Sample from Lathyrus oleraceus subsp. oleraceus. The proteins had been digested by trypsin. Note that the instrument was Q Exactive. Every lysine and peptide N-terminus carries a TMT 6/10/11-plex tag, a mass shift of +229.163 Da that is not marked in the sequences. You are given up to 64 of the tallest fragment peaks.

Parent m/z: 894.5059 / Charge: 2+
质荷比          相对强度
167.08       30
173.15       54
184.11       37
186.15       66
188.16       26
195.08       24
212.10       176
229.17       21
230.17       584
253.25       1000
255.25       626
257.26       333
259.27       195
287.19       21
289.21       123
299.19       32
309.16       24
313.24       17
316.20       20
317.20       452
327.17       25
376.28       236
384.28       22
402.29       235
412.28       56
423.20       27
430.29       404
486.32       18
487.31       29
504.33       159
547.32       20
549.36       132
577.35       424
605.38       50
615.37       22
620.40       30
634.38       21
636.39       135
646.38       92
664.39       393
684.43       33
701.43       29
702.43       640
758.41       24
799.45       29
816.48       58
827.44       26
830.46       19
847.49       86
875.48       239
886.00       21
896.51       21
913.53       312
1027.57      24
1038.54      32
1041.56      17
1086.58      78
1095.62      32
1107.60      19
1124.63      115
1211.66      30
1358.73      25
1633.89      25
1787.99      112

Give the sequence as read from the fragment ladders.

The neutral mass of the precursor (m/z 894.5059, 2+) is 1786.997 Da.

y series from the C-terminal end, starting value H2O + H+ (19.018):
y1 376.28: +357.26 = K(+229.16)
y2 504.33: +128.05 = Q
y3 605.38: +101.05 = T
y4 702.43: +97.05 = P
y5 816.48: +114.05 = N
y6 913.53: +97.05 = P
y7 1027.57: +114.04 = N
y8 1124.63: +97.06 = P
y9 1211.66: +87.03 = S
y10 1358.73: +147.07 = F
Subtracting the last y ion from MH+: 429.27 = tentatively L/I + S, or T + V, after taking off the terminal +229.16, order unknown

The b ions, taken from the N-terminus, build up from a proton (1.007):
b1 317.20: +316.19 = S with the terminal +229.16
b2 430.29: +113.09 = L/I
b3 577.35: +147.06 = F
b4 664.39: +87.04 = S
b6 875.48: +211.09 = tentatively N + P, order unknown
b8 1086.58: +211.10 = tentatively N + P, order unknown

The assignment is SIFSPNPNPTQK, and calculation gives its mass as 1786.998 Da. These steps cannot tell L from I.

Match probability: 0.99
Ion assignments:
- 702.43: y4
- 230.17: whole tag
- 317.20: b1
- 577.35: b3
- 430.29: b2
- 664.39: b4
- 913.53: y6
- 875.48: b6
- 376.28: y1
- 402.29: a2
- 212.10: internal-PN
- 504.33: y2
- 636.39: a4
- 549.36: a3
- 289.21: a1
- 1124.63: y8
- 646.38: b4-H2O
- 847.49: a6
- 1086.58: b8
- 816.48: y5
- 412.28: b2-H2O
- 605.38: y3
- 184.11: internal-PN-CO
- 684.43: y4-H2O
- 1211.66: y9
- 799.45: y5-NH3
- 487.31: y2-NH3
- 423.20: internal-PNPN
- 1358.73: y10
- 327.17: internal-PTQ
- 309.16: internal-PNP
- 1027.57: y7
- 896.51: y6-NH3
- 886.00: precursor-NH3 2+
- 1107.60: y8-NH3
- 486.32: y2-H2O